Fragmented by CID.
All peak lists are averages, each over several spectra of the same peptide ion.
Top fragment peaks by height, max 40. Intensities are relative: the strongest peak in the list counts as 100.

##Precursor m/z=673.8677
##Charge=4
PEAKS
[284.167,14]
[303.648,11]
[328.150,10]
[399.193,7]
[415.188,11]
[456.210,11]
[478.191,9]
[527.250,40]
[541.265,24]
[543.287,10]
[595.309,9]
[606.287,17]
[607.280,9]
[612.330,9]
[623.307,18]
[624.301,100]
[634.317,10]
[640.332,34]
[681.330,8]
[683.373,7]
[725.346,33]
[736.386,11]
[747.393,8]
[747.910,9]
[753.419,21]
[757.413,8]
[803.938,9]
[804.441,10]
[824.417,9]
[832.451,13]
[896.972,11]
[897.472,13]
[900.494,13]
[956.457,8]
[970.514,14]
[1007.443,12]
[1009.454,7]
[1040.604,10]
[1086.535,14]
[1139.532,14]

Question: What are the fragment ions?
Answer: 284.167 [y2], 399.193 [y3], 527.250 [y5], 624.301 [y6], 725.346 [y7], 824.417 [y8], 1139.532 [y11], 634.317 [y12^2], 747.393 [y14^2], 803.938 [y15^2], 832.451 [y16^2], 896.972 [y17^2], 970.514 [y18^2], 541.265 [b5], 640.332 [b6], 753.419 [b7], 1086.535 [b10], 606.287 [y6-H2O], 607.280 [y6-NH3], 303.648 [y6-H2O^2], 623.307 [b6-NH3], 736.386 [b7-NH3], 612.330 [a6], 415.188 [PSMV internal], 456.210 [QNNV internal], 478.191 [PGADH internal], 804.441 [y15^2+i], 897.472 [y17^2+i]

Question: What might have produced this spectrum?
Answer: LAQNNVLFEGILLKPSMVTPGADHK (prob. 0.99)